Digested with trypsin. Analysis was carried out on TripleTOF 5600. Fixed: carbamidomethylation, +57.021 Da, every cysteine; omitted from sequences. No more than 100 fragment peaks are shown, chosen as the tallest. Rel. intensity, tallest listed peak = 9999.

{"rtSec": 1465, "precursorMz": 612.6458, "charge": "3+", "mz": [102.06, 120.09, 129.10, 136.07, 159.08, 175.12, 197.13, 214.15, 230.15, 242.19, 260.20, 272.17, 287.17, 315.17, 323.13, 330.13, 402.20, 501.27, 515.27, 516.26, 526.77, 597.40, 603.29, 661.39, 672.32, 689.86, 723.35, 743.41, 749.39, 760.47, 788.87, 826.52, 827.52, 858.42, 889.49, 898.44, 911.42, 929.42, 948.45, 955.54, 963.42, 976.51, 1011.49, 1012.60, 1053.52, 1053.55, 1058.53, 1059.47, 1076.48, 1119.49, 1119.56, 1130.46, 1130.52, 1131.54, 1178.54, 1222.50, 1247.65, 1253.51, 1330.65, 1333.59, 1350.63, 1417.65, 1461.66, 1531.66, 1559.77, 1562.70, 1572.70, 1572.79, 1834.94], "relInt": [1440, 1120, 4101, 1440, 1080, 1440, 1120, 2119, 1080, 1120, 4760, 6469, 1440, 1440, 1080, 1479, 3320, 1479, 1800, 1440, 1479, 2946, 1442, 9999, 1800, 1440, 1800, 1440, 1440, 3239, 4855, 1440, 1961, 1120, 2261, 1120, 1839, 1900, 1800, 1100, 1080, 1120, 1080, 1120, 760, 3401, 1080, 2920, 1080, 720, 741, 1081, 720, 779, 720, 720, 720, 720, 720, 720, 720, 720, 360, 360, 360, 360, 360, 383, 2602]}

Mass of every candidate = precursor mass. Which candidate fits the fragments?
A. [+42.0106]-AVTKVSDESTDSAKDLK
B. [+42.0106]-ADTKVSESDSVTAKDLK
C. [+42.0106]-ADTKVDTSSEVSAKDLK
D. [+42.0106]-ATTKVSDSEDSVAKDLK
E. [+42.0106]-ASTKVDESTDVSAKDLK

Answer: C ([+42.0106]-ADTKVDTSSEVSAKDLK).

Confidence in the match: almost certain
What each peak is: y(1)-H2O at 129.10 | y(2)-H2O at 242.19 | y(2) at 260.20 | b(3) at 330.13 | y(6) at 661.39 | b(6) at 672.32 | y(13)²⁺ at 689.86 | y(7) at 760.47 | b(15)²⁺ at 788.87 | y(8) at 889.49 | b(9)-H2O at 929.42 | y(9) at 976.51 | b(10) at 1076.48 | b(13) at 1333.59